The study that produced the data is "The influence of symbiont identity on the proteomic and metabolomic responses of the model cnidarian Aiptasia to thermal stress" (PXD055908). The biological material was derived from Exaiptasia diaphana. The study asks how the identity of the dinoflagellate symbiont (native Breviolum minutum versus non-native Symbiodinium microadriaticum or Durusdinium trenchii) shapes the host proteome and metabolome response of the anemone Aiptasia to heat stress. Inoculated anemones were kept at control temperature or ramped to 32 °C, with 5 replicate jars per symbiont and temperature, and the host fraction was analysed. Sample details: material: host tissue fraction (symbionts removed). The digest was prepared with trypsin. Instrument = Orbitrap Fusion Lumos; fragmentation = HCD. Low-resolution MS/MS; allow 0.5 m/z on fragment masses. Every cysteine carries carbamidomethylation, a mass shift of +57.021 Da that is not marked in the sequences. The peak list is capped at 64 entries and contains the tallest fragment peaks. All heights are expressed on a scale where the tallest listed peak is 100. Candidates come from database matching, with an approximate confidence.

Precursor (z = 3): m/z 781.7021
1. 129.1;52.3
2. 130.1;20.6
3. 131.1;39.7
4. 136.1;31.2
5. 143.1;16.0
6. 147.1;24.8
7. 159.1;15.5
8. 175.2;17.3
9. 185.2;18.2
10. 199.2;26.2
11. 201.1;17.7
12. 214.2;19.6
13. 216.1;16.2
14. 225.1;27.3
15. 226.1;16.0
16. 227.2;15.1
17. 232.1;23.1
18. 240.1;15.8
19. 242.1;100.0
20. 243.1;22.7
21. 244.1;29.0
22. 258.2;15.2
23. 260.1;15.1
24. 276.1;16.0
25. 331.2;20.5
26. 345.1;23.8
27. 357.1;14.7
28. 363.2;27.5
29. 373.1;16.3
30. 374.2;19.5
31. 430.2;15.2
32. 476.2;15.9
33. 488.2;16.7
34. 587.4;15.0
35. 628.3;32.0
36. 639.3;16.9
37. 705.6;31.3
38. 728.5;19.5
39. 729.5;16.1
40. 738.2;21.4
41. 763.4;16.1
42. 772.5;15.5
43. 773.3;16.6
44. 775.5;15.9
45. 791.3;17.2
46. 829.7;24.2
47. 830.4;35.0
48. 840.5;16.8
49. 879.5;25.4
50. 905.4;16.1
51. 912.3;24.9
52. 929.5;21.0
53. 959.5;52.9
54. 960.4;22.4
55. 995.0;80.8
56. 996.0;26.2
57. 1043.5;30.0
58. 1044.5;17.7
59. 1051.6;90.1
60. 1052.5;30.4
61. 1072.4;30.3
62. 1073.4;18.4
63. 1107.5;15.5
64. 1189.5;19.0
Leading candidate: LQIACVVEDDKCGSEYLSEK
Probability correct: 99%
Chemical formula: C98H159N25O37S2; Monoisotopic mass: 2342.0770 Da; Mass error: +3.2 ppm; Matched intensity: 45%; From protein: Elongation factor 1-beta (A0A913X6E9); Protein's organism: Exaiptasia diaphana; Measured neutral mass: 2342.084 Da; Residues whose order the peaks leave open: L1-Q2, V7-K11, G13-E15
Peaks accounted for:
147.1	y1
276.1	y2
363.2	y3
476.2	y4
639.3	y5
912.3	y8
1072.4	y9
829.7	y14++
879.5	y15++
959.5	y16++
995.0	y17++
1051.6	y18++
242.1	b2
129.1	y1-H2O
258.2	y2-H2O
345.1	y3-H2O
225.1	b2-NH3
214.2	a2
136.1	Y immonium
1073.4	y9 isotope